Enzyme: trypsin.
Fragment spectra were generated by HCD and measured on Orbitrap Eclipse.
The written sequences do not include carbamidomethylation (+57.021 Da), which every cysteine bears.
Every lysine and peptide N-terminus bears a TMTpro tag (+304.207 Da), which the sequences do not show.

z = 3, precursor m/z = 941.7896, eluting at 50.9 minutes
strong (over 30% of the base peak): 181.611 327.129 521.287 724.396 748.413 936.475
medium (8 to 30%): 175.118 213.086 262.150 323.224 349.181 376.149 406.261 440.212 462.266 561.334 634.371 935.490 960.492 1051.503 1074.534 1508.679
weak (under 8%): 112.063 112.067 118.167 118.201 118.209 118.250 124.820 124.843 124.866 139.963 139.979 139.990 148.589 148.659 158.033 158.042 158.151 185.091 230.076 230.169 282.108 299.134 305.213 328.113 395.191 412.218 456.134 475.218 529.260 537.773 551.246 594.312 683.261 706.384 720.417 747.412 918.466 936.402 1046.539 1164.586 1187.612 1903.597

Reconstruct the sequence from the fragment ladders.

Neutral mass 2822.347 Da (precursor m/z 941.7896, 3+).

y ions, from the C-terminus, starting at water plus a proton (19.018):
y1 175.118: +156.100 = R
y2 262.150: +87.032 = S
y3 349.181: +87.031 = S
y4 462.266: +113.085 = L/I
y5 561.334: +99.068 = V
y6 724.396: +163.062 = Y
y8 936.475: +212.079 = a gap that could be D + P
y9 1051.503: +115.028 = D
y10 1164.586: +113.083 = L/I
y(n) 1508.679: +344.093 = a gap, left open
MH+ - last y ion: 1314.68 = a gap, left open

b series, read from the N-terminus, beginning at a proton (1.007):
b1 406.261: +405.254 = T with the terminal +304.21
b2 521.287: +115.026 = D
b3 634.371: +113.084 = L/I
b4 748.413: +114.042 = N
b6 960.492: +212.079 = a gap that could be D + P
b7 1074.534: +114.042 = N
b8 1187.612: +113.078 = L/I

Across the two ladders, b 1187.612 to the complement of y 1508.679: 128.07 = Q

These singly charged ions give only part of the sequence: TDLN(212.079 Da)NLQ(344.093 Da)LD(212.079 Da)YVLSSR. Any L could be I.

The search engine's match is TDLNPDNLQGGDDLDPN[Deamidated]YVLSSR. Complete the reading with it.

- PD: calculated 212.080, observed 212.079
- GGDD: calculated 344.097, observed 344.093
- PN[Deamidated]: calculated 212.080, observed 212.079
The whole peptide comes to 2822.353 Da, against 2822.347 measured.

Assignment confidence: 99%
Explained peaks: [(175.118, "y1"), (185.091, "internal PD-CO"), (213.086, "internal PD"), (230.076, "internal DN"), (262.150, "y2"), (305.213, "whole tag"), (327.129, "internal NPD"), (328.113, "internal DPN[Deamidated]"), (349.181, "y3"), (376.149, "internal PN[Deamidated]Y"), (406.261, "b1"), (440.212, "internal DLNP"), (462.266, "y4"), (475.218, "internal PN[Deamidated]YV"), (521.287, "b2"), (561.334, "y5"), (634.371, "b3"), (706.384, "y6-H2O"), (720.417, "a4"), (724.396, "y6"), (748.413, "b4"), (918.466, "y8-H2O"), (936.475, "y8"), (960.492, "b6"), (1046.539, "a7"), (1051.503, "y9"), (1074.534, "b7"), (1164.586, "y10"), (1187.612, "b8"), (1508.679, "y14")]